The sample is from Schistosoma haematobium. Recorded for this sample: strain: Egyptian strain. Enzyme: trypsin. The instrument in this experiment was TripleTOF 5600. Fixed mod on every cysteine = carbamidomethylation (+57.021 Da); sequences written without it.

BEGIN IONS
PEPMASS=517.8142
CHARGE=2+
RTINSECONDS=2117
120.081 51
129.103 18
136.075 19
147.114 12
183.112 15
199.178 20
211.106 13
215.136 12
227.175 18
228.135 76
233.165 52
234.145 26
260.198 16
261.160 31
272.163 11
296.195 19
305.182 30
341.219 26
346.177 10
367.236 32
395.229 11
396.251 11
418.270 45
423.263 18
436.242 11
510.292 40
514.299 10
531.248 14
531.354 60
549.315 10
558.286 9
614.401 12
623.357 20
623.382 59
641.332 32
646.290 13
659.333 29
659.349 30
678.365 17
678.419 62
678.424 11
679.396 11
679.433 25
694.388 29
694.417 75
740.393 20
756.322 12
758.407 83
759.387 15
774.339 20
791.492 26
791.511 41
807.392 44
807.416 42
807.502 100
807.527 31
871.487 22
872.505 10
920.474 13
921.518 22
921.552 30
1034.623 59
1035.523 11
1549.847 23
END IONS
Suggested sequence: LNLALSYLK
Reliability: high, 99%
Other contenders: none close
Modified residues: none
Formula: C49H83N11O13
Calculated mass: 1033.6172 Da
Share of listed intensity explained: 35%
Backbone bonds with an ion: 8 of 8
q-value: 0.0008
Neutral mass: 1033.614 Da
What each peak is:
mz,ion
147.114,y1
260.198,y2
423.263,y3
510.292,y4
623.382,y5
694.417,y6
807.502,y7
921.552,y8
228.135,b2
341.219,b3
129.103,y1-H2O
211.106,b2-NH3
395.229,b4-NH3
758.407,b7-NH3
871.487,b8-NH3
272.163,int ALS
136.075,immonium Y